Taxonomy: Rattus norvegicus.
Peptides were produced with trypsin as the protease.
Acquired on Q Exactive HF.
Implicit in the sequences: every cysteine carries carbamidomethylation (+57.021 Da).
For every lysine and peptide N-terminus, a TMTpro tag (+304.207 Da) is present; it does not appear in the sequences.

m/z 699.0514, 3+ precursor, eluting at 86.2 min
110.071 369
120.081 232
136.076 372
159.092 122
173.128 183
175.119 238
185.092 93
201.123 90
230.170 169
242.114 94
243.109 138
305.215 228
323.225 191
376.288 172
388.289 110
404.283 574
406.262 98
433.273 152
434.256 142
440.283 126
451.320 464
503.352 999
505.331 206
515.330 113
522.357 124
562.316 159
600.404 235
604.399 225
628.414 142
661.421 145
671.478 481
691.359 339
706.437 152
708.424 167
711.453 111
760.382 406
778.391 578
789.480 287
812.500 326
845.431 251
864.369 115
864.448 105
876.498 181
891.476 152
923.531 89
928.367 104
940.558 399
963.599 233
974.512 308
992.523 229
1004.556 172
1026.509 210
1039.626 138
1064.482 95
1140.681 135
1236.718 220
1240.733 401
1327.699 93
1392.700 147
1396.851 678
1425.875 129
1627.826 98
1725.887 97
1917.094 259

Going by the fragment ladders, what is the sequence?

The precursor's neutral mass is 2094.132 Da, given m/z 699.0514 and charge 3+.

Start at 19.018 (water plus a proton) and follow the y series from the C-terminus:
y1 175.119: +156.101 = R
y 515.330: +340.211 = a gap that this step does not resolve
y 628.414: +113.084 = L/I
y 876.498: +248.084 = a gap, perhaps M(+15.99) + T
y 1004.556: +128.058 = Q
The last y ion falls 1090.58 short of MH+, which corresponds to a gap that this step does not resolve

With a proton (1.007) as the starting point, the b ladder from the N-terminus reads:
b1 433.273: +432.266 = Q with the terminal +304.21
b2 562.316: +129.043 = E
b3 691.359: +129.043 = E
b4 778.391: +87.032 = S
b5 891.476: +113.085 = L/I
b6 992.523: +101.047 = T

Given the precursor mass, the b ion at 992.523 and the y ion at 1004.556 break bonds that are 99.07 apart: V

Together the steps give QEESLTVQ<gap 248.084>L<gap 340.211>R, with each open stretch written as its mass. Each L may be isoleucine.

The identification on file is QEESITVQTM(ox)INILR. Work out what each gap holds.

TM(ox) accounts for the 248.084 gap (calc. 248.083).
NIL accounts for the 340.211 gap (calc. 340.211).
The whole peptide comes to 2094.132 Da, against 2094.132 measured.

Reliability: secure, 99%
Fragment assignments:
ion	m/z
y1	175.119
intact tag	305.215
b1	433.273
y4	515.330
b2	562.316
y5	628.414
b3	691.359
y6-CH4SO	711.453
b4-H2O	760.382
b4	778.391
y7-CH4SO	812.500
y7	876.498
b5	891.476
y8-CH4SO	940.558
b6-H2O	974.512
b6	992.523
y8	1004.556
y9-CH4SO	1039.626
y10-CH4SO	1140.681